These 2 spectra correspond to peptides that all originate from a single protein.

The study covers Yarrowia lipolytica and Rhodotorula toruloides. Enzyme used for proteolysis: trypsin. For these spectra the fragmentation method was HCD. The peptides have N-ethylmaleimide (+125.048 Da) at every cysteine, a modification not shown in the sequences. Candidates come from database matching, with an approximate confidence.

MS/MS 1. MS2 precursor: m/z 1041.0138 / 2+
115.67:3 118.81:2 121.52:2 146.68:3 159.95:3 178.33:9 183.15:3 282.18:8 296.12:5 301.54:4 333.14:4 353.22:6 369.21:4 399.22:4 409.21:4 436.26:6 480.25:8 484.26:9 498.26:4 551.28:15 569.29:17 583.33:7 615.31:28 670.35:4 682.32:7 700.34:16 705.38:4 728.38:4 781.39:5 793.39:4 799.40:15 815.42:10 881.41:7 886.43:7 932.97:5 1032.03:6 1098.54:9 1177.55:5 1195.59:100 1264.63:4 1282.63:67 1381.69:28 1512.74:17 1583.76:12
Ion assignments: 615.31 y5 | 728.38 y6 +L | 815.42 y7 +S | 1098.54 y10 +PAD | 1195.59 y11 +P | 1282.63 y12 +S | 1381.69 y13 +V | 1512.74 y14 +M | 1583.76 y15 +A | 932.97 y18++ +PLA | 498.26 b5 | 569.29 b6 +A | 700.34 b7 +M | 799.40 b8 +V | 886.43 b9 +S | 1264.63 y12-H2O | 296.12 b3-H2O | 409.21 b4-H2O | 480.25 b5-H2O | 551.28 b6-H2O | 682.32 b7-H2O | 781.39 b8-H2O | 282.18 internal PLA | 353.22 internal PLAA | 369.21 internal SPLA | 484.26 internal PLAAM | 583.33 internal PLAAMV
Proposed sequence: ESPLAAMVSPPADSLPDQQK (prob. 0.99)

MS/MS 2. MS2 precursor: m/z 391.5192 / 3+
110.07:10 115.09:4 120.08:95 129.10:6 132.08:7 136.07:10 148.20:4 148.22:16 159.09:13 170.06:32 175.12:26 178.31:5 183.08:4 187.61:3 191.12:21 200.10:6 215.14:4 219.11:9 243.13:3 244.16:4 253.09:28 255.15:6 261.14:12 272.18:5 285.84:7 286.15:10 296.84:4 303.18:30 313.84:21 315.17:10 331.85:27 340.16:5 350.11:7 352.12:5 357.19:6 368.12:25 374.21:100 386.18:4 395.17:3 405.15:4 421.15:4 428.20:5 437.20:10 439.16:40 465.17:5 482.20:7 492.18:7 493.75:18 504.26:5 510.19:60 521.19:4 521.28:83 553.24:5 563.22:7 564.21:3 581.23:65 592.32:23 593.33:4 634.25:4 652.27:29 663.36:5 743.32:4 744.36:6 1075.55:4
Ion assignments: 175.12 y1 +R | 303.18 y2 +Q | 374.21 y3 +A | 187.61 y3++ | 521.28 y4 +F | 261.14 y4++ | 592.32 y5 +A | 663.36 y6 +A | 253.09 b2 +DH | 368.12 b3 +D | 439.16 b4 +A | 510.19 b5 +A | 581.23 b6 +A | 652.27 b7 +A | 286.15 y2-NH3 | 357.19 y3-NH3 | 504.26 y4-NH3 | 350.11 b3-H2O | 421.15 b4-H2O | 492.18 b5-H2O | 563.22 b6-H2O | 482.20 a5 | 191.12 internal AF-CO | 200.10 internal AQ | 219.11 internal AF | 395.17 internal HDAA | 110.07 immonium H | 120.08 immonium F
Proposed sequence: DHDAAAAFAQR (prob. 0.99)

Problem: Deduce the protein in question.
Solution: HECT-type E3 ubiquitin transferase (FGENESH: predicted gene_6.181, A0A0K3CEP6, Rhodotorula toruloides).